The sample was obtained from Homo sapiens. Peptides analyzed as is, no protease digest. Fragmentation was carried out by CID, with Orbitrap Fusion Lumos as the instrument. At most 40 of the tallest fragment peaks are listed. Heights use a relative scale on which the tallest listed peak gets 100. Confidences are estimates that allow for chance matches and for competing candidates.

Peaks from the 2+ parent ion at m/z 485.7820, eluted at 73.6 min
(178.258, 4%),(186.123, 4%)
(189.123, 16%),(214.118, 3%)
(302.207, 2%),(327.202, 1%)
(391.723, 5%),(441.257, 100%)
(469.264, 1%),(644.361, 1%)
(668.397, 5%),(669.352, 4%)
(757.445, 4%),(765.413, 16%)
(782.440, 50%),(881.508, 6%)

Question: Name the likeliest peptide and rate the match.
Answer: NVIDNLIVA
Estimated confidence: confident, 99%

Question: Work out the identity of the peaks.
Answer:
- 186.123: a2
- 189.123: y2
- 214.118: b2
- 302.207: y3
- 327.202: b3
- 644.361: y6
- 669.352: b6
- 757.445: y7
- 765.413: b7-NH3
- 782.440: b7
- 881.508: b8

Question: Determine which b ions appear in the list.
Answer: b2, b3, b6, b7 and b8.

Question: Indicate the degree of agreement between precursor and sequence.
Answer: The mass error is -0.1 ppm, as the calculated m/z is 485.7820.